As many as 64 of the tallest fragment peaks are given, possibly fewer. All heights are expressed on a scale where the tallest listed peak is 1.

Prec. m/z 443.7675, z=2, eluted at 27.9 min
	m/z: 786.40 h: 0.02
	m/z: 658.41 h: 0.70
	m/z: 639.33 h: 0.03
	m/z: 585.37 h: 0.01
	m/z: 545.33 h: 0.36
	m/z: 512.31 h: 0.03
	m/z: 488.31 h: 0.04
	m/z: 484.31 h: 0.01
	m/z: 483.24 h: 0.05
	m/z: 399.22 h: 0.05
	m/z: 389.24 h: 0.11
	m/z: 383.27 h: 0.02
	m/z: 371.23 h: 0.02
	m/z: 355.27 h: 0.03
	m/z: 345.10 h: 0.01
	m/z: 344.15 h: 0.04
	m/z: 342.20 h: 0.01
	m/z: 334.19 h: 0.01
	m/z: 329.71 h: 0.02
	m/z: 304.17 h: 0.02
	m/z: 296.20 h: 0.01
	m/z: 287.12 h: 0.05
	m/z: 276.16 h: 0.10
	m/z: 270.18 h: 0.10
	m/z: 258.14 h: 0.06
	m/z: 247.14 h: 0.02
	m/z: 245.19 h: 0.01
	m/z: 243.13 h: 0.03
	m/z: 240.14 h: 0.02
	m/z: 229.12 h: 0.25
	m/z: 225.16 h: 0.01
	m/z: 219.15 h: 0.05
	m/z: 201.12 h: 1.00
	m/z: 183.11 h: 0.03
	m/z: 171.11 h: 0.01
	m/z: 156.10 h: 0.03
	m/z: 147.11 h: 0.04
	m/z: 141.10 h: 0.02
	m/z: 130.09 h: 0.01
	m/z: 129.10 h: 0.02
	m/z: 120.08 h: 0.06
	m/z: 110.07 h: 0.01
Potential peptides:
- DILGVIEK (99%)
Formula: C40H71N9O13; Calculated monoisotopic mass: 885.5171 Da; Error: +3.7 ppm; Share of listed intensity explained: 84%; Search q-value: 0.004; Neutral mass: 885.520 Da; Cleavage: one end was not made by the enzyme
Ions assigned:
* 147.11 = y1
* 276.16 = y2
* 389.24 = y3
* 488.31 = y4
* 545.33 = y5
* 658.41 = y6
* 329.71 = y6++
* 229.12 = b2
* 342.20 = b3
* 399.22 = b4
* 129.10 = y1-H2O
* 130.09 = y1-NH3
* 258.14 = y2-H2O
* 371.23 = y3-H2O
* 201.12 = a2
* 171.11 = internal LG
* 243.13 = internal IE
* 270.18 = internal LGV
* 383.27 = internal ILGV

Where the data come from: Sample conditions: organism: Desulfofundulus kuznetsovii; strain: TPOSR; material: cells; genotype: wild type; treatment: electron donor: lactate (control); dose: 20 mM; time: mid-exponential phase; setting: 55 °C. Protease used: trypsin. Instrument: Orbitrap Exploris 480 (fragmentation by HCD).